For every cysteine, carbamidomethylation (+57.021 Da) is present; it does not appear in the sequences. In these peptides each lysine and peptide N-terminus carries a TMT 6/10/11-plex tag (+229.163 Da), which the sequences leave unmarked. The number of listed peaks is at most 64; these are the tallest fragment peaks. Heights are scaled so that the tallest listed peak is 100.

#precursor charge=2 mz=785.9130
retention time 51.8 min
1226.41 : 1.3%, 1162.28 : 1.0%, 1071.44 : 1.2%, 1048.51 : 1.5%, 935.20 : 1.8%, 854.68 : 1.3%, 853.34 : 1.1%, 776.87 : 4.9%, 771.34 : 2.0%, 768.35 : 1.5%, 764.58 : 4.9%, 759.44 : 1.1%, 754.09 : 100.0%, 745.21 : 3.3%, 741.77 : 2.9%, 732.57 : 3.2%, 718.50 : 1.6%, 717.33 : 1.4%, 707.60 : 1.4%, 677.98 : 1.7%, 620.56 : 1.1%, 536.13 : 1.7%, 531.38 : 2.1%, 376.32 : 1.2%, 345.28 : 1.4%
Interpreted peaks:
* 376.32 = y1 +K
* 531.38 = b3 +DGE
* 776.87 = p-H2O²⁺
Rank 1: DGEFQELM(ox)K, highly likely, 90%
Share of listed intensity explained: 6%
Bonds covered: 2 of 8
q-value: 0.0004

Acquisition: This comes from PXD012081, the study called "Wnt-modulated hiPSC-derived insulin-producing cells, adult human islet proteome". Sampled organism(s): Homo sapiens. Recorded for this sample: run type: fraction series; material: hiPSC-derived pancreatic endocrine cells and adult pancreatic islets (mixed in TMT pool); extract: basic pH reversed-phase peptide fraction. enzyme=trypsin. The peptide ions were fragmented by CID; the mass spectrometer was Orbitrap Fusion. Expect fragment mass errors of up to 0.5 m/z.